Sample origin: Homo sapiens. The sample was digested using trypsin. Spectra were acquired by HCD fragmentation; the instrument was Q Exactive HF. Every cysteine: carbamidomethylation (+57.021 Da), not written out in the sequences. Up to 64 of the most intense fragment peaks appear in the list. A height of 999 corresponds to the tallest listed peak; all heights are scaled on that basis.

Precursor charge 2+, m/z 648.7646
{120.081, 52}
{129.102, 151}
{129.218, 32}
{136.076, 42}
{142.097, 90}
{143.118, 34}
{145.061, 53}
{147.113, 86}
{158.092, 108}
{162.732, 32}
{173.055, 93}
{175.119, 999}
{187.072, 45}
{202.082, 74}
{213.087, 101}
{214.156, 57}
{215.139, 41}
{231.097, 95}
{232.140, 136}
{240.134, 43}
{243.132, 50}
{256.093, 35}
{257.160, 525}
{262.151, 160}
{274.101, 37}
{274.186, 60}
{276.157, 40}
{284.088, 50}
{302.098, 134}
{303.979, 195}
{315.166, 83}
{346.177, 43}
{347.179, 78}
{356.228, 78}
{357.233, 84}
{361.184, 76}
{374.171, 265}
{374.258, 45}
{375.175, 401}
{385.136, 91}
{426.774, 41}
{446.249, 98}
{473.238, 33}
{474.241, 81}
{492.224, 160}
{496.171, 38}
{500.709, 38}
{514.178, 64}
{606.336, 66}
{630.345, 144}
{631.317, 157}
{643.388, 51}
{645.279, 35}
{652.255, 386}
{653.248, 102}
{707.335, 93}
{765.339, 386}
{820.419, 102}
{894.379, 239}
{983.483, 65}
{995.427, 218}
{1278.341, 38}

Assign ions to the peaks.
175.119 y1, 232.140 y2, 361.184 y3, 492.224 y4, 652.255 y5, 765.339 y6, 894.379 y7, 995.427 y8, 173.055 b2, 302.098 b3, 645.279 b6, 158.092 y1-NH3, 374.171 y6-H2O++, 284.088 b3-H2O, 385.136 b4-H2O, 514.178 b5-H2O, 145.061 a2, 274.101 a3, 187.072 int(GE), 213.087 int(ET-H2O), 215.139 int(EL-CO), 231.097 int(ET), 243.132 int(EL)

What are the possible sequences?
N(deam)GETELCMEGR (0.99)